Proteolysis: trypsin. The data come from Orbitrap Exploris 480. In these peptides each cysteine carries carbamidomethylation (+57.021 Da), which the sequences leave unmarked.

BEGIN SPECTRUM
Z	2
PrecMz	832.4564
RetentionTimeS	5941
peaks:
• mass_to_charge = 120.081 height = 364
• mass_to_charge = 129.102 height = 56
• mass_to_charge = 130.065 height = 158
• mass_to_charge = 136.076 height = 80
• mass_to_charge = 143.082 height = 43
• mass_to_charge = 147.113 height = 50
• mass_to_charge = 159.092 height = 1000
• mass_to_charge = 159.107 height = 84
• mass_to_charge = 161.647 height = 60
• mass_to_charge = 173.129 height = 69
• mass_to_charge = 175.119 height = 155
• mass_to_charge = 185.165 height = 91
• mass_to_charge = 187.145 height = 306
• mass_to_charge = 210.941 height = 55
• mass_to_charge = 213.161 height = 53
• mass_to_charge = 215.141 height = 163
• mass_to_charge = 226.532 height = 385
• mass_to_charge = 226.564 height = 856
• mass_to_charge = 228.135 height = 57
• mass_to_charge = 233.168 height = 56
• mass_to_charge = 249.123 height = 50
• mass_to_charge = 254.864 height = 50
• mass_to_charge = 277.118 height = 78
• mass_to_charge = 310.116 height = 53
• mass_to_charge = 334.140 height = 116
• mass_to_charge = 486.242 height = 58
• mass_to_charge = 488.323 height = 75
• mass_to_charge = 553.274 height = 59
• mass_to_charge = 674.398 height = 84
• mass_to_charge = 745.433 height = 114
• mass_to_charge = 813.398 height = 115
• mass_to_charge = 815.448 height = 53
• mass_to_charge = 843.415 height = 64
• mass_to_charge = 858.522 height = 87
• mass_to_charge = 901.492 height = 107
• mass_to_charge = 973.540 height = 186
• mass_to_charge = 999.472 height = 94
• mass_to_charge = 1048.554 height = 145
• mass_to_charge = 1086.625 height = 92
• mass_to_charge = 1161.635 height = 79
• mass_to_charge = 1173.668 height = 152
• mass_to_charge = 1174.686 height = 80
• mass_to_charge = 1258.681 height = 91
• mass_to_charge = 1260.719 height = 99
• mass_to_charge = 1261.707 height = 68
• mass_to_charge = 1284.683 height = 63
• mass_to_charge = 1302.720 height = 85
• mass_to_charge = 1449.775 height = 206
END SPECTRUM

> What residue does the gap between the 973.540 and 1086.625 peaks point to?
The distance between the peaks is 113.085, which fits the residue mass of leucine or isoleucine (L/I), 113.084.

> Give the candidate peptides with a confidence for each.
TIFESLDLAWSLLR (confidence 0.99)

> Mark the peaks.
{"immonium W": 159.092, "immonium F": 120.081, "a(2)": 187.145, "y(12)": 1449.775, "y(8)": 973.540, "b(2)": 215.141, "y(1)": 175.119, "y(10)": 1173.668, "y(6)": 745.433, "y(9)": 1086.625, "y(7)": 858.522, "y(11)": 1302.720, "y(5)": 674.398, "internal FE": 277.118, "y(4)": 488.323, "y(11)-H2O": 1284.683, "internal FE-CO": 249.123}